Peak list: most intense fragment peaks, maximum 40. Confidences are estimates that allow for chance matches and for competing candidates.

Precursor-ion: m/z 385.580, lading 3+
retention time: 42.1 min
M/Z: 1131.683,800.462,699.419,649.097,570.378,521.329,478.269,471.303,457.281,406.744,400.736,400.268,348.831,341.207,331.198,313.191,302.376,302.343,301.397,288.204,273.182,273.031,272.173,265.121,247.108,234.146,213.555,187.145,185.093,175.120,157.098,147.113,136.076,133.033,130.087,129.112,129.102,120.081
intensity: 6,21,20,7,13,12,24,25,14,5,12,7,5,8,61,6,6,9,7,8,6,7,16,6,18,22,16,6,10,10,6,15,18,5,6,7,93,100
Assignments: y1 +R 175.120 | y2 +P 272.173 | y3 +K 400.268 | y4 +A 471.303 | y5 +V 570.378 | y6 +E 699.419 | y7 +T 800.462 | y7²⁺ 400.736 | y8²⁺ +I 457.281 | y9²⁺ +K 521.329 | y6-H2O²⁺ 341.207
Best match: LKITEVAKPR (confidence 99%)
Mods: none; Molecular formula: C52H95N15O14; Cleavages seen: 9 of 9; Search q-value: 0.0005; Protein match: Mitochondrial inner membrane protein OXA1 (OXA1, P39952); Neutral mass: 1153.718 Da; Residues whose order the peaks leave open: none

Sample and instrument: The biological material was derived from Saccharomyces cerevisiae. Mitochondria (1 mg) isolated by differential centrifugation, solubilised in 1% digitonin, separated by blue native gradient PAGE, cryo-sliced (300 µm); slices digested and analysed by LC-MS/MS on an Orbitrap Exploris 480. The protease here was trypsin. The measurements were made on Orbitrap Exploris 480.